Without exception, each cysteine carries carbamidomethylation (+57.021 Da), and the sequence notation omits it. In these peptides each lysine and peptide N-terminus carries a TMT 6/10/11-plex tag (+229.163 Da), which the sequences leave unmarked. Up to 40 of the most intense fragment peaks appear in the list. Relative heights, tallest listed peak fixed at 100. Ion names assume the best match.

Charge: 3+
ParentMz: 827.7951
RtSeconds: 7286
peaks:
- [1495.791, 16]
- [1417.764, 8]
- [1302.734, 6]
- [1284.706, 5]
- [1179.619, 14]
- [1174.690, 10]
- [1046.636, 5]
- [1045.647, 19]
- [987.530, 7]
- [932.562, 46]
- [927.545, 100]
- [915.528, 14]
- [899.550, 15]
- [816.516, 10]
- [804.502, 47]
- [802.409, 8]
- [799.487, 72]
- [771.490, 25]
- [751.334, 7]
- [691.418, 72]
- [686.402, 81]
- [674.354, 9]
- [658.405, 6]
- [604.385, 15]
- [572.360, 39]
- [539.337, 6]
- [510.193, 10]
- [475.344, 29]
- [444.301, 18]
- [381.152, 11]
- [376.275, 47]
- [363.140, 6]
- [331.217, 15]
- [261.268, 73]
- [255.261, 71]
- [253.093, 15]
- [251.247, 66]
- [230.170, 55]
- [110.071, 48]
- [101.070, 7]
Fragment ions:
m/z 101.070: immonium Q
m/z 110.071: immonium H
m/z 230.170: cleaved tag
m/z 253.093: int. HD
m/z 331.217: b1
m/z 376.275: y1
m/z 381.152: int. QHD
m/z 444.301: b2
m/z 475.344: y2
m/z 510.193: int. HDQE
m/z 572.360: b3
m/z 604.385: y3
m/z 658.405: a4
m/z 686.402: b4
m/z 691.418: y4
m/z 771.490: a5
m/z 799.487: b5
m/z 804.502: y5
m/z 899.550: a6
m/z 915.528: y6-NH3
m/z 927.545: b6
m/z 932.562: y6
m/z 1045.647: y7
m/z 1174.690: y8
m/z 1302.734: y9
m/z 1417.764: y10
Sequences that fit:
1. TIQNLQHDQEIQLSEVK	0.99
PTMs: only the fixed ones; Chemical formula: C102[13C]8H183N27[15N]2O35; Calculated monoisotopic mass: 2480.3640 Da; Backbone bonds with an ion: 16 of 16; Protein: Golgin subfamily B member 1 (MGAL_10B045670, A0A8B6HSS0); Neutral mass: 2480.363 Da; Order not shown by the fragments: none

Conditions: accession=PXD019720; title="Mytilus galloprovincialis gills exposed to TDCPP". Sample origin: Mytilus galloprovincialis. Recorded for this sample: run type: fraction series; material: gills; mixed conditions: control, solvent control (acetone) and TDCPP 10 µg/L at 7 and 28 days; extract: high pH reversed-phase peptide fraction; fraction: fraction 4. Protein digestion was performed with trypsin. These spectra were measured on LTQ Orbitrap Elite.